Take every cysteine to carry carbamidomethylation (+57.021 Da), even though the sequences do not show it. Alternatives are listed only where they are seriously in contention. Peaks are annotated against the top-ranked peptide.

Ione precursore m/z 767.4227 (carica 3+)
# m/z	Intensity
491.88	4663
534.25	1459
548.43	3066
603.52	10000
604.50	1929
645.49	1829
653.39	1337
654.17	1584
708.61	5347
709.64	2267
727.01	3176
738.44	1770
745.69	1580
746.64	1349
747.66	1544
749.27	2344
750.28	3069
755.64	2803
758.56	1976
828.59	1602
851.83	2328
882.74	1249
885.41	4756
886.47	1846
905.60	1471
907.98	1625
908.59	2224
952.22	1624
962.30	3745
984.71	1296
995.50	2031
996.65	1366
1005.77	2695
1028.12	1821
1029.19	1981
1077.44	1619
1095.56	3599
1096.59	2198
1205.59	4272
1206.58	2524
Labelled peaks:
  995.50 y9+
  1205.59 y11+ +PL
  603.52 y11++
  708.61 y13++ +PL
  738.44 b6+
  885.41 b7+ +F
  491.88 b8++ +P
  1095.56 b9+ +L
  548.43 b9++
  653.39 b11++ +PL
  727.01 b12++ +F
  905.60 b15++ +DEL
  962.30 b16++ +I
  1005.77 b17++ +S
  886.47 b7+ isotope
  996.65 y9+ isotope
  1096.59 b9+ isotope
  1206.58 y11+ isotope
Putative IDs:
1. ELREPLFPLPLFDELISGSK | 99%
Formula: C108H170N24O31
Error: -0.0 ppm
Bonds covered: 9 of 19
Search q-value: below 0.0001
Protein: SLIT-ROBO Rho GTPase-activating protein 1 (CGI_10021472, K1Q0J3)
Organism: Magallana gigas
Observed mass: 2299.246 Da
Residues the ladder does not order: E1-L6, P10-L11, D13-L15, G18-K20

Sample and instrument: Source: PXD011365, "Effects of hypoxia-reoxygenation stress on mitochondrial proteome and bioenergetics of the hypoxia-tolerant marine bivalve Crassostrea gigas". Taxonomy: Magallana gigas. The sample: material: gill mitochondria; extract: phosphoprotein-enriched mitochondrial proteins. Protein cleavage by trypsin. Fragment masses are of low resolution, good to about 0.5 m/z.